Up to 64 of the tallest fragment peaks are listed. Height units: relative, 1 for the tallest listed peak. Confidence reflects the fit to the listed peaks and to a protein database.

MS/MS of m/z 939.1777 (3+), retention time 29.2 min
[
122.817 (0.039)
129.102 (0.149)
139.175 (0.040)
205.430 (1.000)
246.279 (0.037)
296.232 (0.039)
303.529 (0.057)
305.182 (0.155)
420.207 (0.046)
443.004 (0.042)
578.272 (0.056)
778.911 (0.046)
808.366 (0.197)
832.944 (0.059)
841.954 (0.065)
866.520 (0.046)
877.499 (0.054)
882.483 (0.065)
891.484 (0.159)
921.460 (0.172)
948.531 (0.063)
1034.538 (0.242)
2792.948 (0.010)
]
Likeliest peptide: ETSVAVRPSEKGVVDKVIITETGDGTK (90%)
Modifications: none
Elemental formula: C120H207N33O44
Theoretical neutral mass: 2814.4975 Da
Precursor error: +4.9 ppm
Matched intensity: 48%
Cleavages seen: 7 of 26
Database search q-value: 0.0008
Protein: DNA-directed RNA polymerase subunit beta (PF1564, Q8U0M3)
Organism: Pyrococcus furiosus
Fragment assignments:
y1-H2O: 129.102
y3: 305.182
y4: 420.207
y6: 578.272
y8: 808.366
b16-H2O²⁺: 832.944
b16²⁺: 841.954
b17-H2O²⁺: 882.483
b17²⁺: 891.484
y9: 921.460
y10: 1034.538

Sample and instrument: In terms of species, the sample is from Pyrococcus furiosus. Experimental condition: material: His-tag affinity eluate from cell lysate; genotype: His-tagged rpoD (RNA polymerase subunit D); treatment: pulldown bait: His-tagged RNA polymerase; time: 12 hours growth; medium: half-strength SME with yeast extract, peptone, pyruvate; setting: 95 °C, anaerobic. The protein sample was treated with trypsin for digestion. MS instrument: Q Exactive HF.